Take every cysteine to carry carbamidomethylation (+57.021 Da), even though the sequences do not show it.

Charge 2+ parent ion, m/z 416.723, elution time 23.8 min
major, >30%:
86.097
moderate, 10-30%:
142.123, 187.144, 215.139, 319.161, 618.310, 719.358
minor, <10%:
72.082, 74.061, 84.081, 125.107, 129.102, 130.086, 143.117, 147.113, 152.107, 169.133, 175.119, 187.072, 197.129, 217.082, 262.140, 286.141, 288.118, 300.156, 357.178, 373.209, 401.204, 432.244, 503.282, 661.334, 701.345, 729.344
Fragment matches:
- 147.113: y1 +K
- 262.140: y2 +D
- 319.161: y3 +G
- 432.244: y4 +I
- 503.282: y5 +A
- 618.310: y6 +D
- 719.358: y7 +T
- 215.139: b2 +LT
- 401.204: b4 +DA
- 129.102: y1-H2O
- 130.086: y1-NH3
- 701.345: y7-H2O
- 197.129: b2-H2O
- 187.144: a2
- 373.209: a4
- 187.072: int(DA)
- 217.082: int(TD)
- 286.141: int(IGD)
- 288.118: int(TDA)
- 300.156: int(DAI)
- 357.178: int(DAIG)
- 74.061: T immonium
- 84.081: K-NH3 immonium
- 86.097: L/I immonium
Shortlist:
1. LTDAIGDK: very high, 99%
Modified residues: none
Chemical formula: C35H61N9O14
Theoretical neutral mass: 831.4338 Da
Explained intensity: 87%
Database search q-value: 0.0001
Neutral mass: 831.431 Da

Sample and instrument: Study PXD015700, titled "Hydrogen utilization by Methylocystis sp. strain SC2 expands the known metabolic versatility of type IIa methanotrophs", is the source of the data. Organism(s): Methylocystis hydrogenophila. The sample: strain: SC2; material: cells. Peptides were produced with trypsin as the protease. For these measurements the instrument was Q Exactive.